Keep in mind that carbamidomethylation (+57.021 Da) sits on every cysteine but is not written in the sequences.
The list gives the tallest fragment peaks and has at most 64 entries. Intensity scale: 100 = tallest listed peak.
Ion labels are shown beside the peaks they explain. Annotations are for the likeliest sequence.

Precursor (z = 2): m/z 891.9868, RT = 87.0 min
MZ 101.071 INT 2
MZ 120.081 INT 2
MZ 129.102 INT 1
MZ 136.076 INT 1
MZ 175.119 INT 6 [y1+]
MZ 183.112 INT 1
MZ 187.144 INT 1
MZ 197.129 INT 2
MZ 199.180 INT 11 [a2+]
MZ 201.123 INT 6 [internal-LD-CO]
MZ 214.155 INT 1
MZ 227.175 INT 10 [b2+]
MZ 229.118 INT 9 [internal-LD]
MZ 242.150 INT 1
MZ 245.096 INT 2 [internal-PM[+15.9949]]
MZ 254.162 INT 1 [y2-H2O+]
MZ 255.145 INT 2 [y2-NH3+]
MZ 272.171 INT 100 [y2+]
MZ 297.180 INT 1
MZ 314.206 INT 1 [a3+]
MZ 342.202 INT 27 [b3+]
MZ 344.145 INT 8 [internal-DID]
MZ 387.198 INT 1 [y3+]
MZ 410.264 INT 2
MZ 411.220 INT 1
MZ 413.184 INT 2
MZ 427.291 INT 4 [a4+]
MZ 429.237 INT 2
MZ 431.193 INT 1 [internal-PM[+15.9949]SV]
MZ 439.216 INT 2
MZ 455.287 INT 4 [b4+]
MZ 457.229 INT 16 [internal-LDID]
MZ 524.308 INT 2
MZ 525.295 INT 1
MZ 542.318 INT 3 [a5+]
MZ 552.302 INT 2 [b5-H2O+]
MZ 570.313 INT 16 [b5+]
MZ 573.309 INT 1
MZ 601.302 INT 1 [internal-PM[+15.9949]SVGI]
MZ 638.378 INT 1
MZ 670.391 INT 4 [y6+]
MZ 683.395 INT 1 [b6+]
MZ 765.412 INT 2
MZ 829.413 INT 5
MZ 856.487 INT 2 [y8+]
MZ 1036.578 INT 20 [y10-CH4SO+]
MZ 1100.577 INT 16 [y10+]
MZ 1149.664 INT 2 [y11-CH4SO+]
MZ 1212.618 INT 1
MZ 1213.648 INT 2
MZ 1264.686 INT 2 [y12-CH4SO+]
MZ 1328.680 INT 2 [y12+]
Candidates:
#1 ILDIDIPM[+15.9949]SVGIIDPR - almost certain
Modifications: oxidation on M8
Chemical formula: C79H135N19O25S
Monoisotopic mass: 1781.9597 Da
Precursor mass error: -0.4 ppm
Matched intensity: 89%
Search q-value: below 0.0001
Source protein: Alpha-globin transcription factor CP2 (TFCP2, Q12800)
Taxon: Homo sapiens
Measured neutral mass: 1781.959 Da
Stretches of unproven order: P7-M8, S9-V10, G11-I13

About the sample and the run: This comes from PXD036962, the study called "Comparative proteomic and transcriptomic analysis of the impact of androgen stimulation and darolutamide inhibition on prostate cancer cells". The analysed material came from Homo sapiens. Enzymatic digestion was performed using trypsin. Fragmentation: HCD; instrument: Q Exactive Plus.